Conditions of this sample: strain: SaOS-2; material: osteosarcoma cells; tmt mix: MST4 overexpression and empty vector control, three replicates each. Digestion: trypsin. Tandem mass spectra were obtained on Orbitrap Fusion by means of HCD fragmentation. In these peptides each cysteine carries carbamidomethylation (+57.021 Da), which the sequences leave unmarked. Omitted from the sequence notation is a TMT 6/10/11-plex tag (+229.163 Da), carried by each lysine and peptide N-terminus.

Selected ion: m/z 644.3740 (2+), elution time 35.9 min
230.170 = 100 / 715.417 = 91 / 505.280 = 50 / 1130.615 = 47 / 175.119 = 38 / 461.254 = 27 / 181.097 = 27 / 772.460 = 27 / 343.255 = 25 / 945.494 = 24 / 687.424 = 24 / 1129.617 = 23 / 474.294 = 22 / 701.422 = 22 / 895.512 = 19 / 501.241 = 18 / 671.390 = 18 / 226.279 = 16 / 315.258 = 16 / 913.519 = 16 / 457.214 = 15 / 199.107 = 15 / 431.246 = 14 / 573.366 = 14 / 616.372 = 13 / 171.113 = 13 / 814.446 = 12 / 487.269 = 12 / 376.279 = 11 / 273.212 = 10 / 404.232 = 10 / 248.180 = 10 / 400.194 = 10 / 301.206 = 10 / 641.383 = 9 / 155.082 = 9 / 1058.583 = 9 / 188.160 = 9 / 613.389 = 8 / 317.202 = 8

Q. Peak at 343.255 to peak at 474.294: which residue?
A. That is a gap of 131.039, so it matches methionine (M) (residue mass 131.040).

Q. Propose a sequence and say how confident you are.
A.
  LMVQAVNQR (prob. 0.99)

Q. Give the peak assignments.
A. 175.12: y1; 230.17: whole tag; 315.26: a1; 343.26: b1; 400.19: y3-NH3; 474.29: b2; 573.37: b3; 701.42: b4; 772.46: b5; 814.45: y7; 945.49: y8

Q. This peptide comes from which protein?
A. Palladin (PALLD, Q8WX93), residues 1090 to 1098.

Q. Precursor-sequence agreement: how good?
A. The calculated m/z is 644.3739, so the error is +0.2 ppm.